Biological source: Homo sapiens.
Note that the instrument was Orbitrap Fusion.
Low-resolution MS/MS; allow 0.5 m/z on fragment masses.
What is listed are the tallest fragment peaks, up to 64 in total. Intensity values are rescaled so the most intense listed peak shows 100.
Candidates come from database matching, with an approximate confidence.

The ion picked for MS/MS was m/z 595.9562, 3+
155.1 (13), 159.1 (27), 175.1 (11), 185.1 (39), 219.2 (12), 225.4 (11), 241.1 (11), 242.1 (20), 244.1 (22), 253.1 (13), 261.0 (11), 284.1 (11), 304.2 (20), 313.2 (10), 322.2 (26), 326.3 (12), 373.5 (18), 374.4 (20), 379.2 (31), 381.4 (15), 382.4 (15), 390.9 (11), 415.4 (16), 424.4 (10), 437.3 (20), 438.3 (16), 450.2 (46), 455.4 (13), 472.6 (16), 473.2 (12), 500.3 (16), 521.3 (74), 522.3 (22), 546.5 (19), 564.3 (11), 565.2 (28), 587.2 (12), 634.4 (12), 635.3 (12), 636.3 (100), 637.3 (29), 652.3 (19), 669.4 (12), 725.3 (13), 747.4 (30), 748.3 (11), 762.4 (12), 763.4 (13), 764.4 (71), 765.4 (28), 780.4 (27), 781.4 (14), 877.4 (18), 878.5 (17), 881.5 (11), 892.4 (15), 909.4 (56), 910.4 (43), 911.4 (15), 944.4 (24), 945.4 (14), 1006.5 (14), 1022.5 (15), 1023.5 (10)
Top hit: ALHDQSQELQDAAGHR(+10) (prob. 99%)
Mods: a heavy SILAC label on R16; Bonds covered: 10 of 15; Protein match: HAUS augmin-like complex subunit 5 (HAUS5, O94927); Position in protein: 357-372; Protein's organism: Homo sapiens
Annotated peaks:
155.1 13 n/a
159.1 27 n/a
175.1 11 n/a
185.1 39 y1 or b2
219.2 12 b4^2
225.4 11 n/a
241.1 11 n/a
242.1 20 n/a
244.1 22 n/a
253.1 13 n/a
261.0 11 n/a
284.1 11 n/a
304.2 20 b3-H2O or y2-H2O
313.2 10 n/a
322.2 26 y2 or b3
326.3 12 n/a
373.5 18 n/a
374.4 20 n/a
379.2 31 y3
381.4 15 n/a
382.4 15 n/a
390.9 11 b7^2
415.4 16 n/a
424.4 10 n/a
437.3 20 b4
438.3 16 n/a
450.2 46 y4
455.4 13 b8^2
472.6 16 n/a
473.2 12 n/a
500.3 16 n/a
521.3 74 y5
522.3 22 y5 13C
546.5 19 n/a
564.3 11 n/a
565.2 28 b5
587.2 12 n/a
634.4 12 n/a
635.3 12 b6-NH3
636.3 100 y6
637.3 29 y6 13C
652.3 19 b6
669.4 12 n/a
725.3 13 n/a
747.4 30 n/a
748.3 11 n/a
762.4 12 b7-H2O
763.4 13 b7-NH3
764.4 71 y7
765.4 28 y7 13C
780.4 27 b7
781.4 14 b7 13C
877.4 18 y8
878.5 17 n/a
881.5 11 n/a
892.4 15 n/a
909.4 56 b8
910.4 43 n/a
911.4 15 n/a
944.4 24 n/a
945.4 14 n/a
1006.5 14 y9
1022.5 15 b9
1023.5 10 b9 13C